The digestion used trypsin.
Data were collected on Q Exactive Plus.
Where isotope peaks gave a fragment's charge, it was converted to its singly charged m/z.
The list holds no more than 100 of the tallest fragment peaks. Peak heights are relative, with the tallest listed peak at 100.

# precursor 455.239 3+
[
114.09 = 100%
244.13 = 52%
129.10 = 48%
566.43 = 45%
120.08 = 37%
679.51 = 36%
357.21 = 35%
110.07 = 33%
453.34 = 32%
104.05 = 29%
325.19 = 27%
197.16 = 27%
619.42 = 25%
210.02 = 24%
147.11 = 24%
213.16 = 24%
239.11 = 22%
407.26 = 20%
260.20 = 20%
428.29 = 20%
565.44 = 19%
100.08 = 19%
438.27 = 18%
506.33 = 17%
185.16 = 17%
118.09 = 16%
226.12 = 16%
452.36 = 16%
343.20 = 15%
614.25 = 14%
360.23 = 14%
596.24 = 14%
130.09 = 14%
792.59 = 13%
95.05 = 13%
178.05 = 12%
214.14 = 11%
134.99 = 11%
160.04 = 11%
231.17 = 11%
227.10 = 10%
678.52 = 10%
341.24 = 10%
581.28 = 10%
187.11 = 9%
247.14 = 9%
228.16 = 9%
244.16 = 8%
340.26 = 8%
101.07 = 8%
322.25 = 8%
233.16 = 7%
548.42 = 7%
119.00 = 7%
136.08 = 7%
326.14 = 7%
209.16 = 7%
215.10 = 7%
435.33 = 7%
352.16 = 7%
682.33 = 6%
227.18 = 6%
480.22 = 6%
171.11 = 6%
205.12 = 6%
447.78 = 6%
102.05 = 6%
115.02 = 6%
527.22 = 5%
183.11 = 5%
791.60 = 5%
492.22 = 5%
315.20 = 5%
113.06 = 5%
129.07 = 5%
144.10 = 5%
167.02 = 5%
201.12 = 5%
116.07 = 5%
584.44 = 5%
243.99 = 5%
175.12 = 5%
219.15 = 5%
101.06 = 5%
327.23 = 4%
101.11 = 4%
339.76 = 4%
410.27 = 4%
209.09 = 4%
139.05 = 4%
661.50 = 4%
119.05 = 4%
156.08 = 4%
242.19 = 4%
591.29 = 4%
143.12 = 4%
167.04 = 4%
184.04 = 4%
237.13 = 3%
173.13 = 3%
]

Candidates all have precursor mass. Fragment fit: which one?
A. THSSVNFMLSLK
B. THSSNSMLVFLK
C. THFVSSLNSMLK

Candidate B.

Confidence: 99%
Ion assignments: 101.11 immonium K; 104.05 immonium M; 110.07 immonium H; 120.08 immonium F; 129.10 y1-H2O; 130.09 y1-NH3; 147.11 y1; 239.11 b2; 242.19 y2-H2O; 260.20 y2; 326.14 b3; 360.23 int. LVF; 407.26 y3; 506.33 y4; 527.22 b5; 596.24 b6-H2O; 614.25 b6; 619.42 y5